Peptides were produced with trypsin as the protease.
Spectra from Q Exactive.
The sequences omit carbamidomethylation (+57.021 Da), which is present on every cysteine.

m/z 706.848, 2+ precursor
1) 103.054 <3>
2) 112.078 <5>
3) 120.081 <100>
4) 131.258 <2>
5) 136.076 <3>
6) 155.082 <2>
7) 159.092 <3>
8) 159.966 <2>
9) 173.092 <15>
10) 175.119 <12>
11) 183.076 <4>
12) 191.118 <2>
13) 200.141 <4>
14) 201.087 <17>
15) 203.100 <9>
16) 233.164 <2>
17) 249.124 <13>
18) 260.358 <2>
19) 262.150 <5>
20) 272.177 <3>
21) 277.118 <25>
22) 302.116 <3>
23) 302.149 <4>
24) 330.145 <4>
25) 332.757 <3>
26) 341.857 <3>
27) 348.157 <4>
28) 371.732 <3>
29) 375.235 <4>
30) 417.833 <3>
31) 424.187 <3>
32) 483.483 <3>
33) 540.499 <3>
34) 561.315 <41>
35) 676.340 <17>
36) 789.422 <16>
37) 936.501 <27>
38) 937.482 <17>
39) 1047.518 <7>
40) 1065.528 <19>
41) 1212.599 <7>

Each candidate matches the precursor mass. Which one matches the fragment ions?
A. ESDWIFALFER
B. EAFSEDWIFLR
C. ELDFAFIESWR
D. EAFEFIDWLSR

Choice D (EAFEFIDWLSR). Per candidate, the matched b and y ions number 1 for A, 5 for B, 1 for C and 11 for D.

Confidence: 0.99
Fragment matches: 120.081 [immonium F], 159.092 [immonium W], 173.092 [a2], 175.119 [y1], 183.076 [b2-H2O], 201.087 [b2], 249.124 [int(FE-CO)], 262.150 [y2], 277.118 [int(FE)], 302.116 [int(DW)], 330.145 [b3-H2O], 348.157 [b3], 375.235 [y3], 424.187 [int(FEF)], 561.315 [y4], 676.340 [y5], 789.422 [y6], 936.501 [y7], 1047.518 [y8-H2O], 1065.528 [y8], 1212.599 [y9]